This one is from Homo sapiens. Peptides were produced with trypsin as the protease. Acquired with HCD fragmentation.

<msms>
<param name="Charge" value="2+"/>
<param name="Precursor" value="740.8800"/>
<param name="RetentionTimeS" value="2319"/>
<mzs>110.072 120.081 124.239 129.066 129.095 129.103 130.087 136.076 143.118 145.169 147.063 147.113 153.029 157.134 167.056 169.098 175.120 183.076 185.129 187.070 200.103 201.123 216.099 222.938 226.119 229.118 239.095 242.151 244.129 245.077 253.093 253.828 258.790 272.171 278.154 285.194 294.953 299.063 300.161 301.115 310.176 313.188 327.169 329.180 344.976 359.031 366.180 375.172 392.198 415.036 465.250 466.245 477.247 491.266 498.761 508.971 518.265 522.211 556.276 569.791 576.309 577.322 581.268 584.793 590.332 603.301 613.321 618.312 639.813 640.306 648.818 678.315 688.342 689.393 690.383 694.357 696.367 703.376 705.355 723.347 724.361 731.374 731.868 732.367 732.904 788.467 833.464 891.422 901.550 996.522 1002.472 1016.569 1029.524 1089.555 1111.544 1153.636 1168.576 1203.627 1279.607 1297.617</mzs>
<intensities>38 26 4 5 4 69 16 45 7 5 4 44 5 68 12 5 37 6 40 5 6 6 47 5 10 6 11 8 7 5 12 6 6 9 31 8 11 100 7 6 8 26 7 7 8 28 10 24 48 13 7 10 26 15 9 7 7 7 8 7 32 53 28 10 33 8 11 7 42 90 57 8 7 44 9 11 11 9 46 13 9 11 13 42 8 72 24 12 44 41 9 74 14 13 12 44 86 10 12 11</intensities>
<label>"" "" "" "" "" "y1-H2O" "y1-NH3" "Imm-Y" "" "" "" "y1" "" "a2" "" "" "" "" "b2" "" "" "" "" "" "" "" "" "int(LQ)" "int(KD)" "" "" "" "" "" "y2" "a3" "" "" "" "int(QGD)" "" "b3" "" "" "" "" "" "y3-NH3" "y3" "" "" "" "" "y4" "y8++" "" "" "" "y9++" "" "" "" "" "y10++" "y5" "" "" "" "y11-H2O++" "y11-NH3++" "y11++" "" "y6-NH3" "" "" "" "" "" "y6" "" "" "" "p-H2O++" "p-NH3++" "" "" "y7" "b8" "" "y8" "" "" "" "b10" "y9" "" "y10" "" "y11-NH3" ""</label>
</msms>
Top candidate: ALQGDYKDVVNMK (confidence 0.99)
Matched intensity: 48%
Backbone bonds with an ion: 11 of 12
Protein's organism: Homo sapiens
Measured neutral mass: 1479.745 Da
Stretches of unproven order: A1-L2